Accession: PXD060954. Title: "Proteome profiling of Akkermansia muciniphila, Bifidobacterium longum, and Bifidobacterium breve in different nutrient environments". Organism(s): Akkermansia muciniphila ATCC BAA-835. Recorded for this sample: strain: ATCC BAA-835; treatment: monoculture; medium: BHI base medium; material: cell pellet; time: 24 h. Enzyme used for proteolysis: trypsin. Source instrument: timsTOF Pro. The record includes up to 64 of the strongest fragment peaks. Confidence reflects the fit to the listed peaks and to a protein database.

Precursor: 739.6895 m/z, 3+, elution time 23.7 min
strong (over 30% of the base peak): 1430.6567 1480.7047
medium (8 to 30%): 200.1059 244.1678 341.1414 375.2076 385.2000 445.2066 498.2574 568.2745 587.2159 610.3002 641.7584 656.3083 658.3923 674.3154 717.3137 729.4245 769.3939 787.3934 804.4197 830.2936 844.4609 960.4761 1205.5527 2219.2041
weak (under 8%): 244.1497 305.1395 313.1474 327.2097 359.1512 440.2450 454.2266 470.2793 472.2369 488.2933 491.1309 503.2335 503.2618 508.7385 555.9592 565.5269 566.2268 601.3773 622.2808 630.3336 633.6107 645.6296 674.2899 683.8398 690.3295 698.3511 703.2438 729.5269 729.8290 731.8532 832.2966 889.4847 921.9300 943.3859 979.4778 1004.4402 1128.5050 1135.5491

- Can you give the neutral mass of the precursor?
  First m/z − 1.00728, then × 3: 2216.047 Da.

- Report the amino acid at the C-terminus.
  Residue: lysine (K).

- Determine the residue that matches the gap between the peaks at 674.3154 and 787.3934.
  They sit 113.0780 apart, and that matches leucine or isoleucine (L/I) (residue mass 113.0841).

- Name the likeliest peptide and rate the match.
  AMLEAASLPQDMDDAGLLMPK [high, 99%]

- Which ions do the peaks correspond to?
    244.1678 y2+
  375.2076 y3+
  445.2066 b4+
  454.2266 internal-LPQD
  470.2793 y4-H2O+
  488.2933 y4+
  587.2159 internal-PQDMD
  601.3773 y5+
  656.3083 b7-H2O+
  658.3923 y6+
  674.3154 b7+
  729.4245 y7+
  769.3939 b8-H2O+
  787.3934 b8+
  844.4609 y8+
  1205.5527 y11+
  1430.6567 y13+

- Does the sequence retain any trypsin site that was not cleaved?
  No missed sites.

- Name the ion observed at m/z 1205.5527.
  mz=1205.5527; ion=y11+; description=the last 11 residues (DMDDAGLLMPK), charge 1+

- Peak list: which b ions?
  b4, b7 and b8.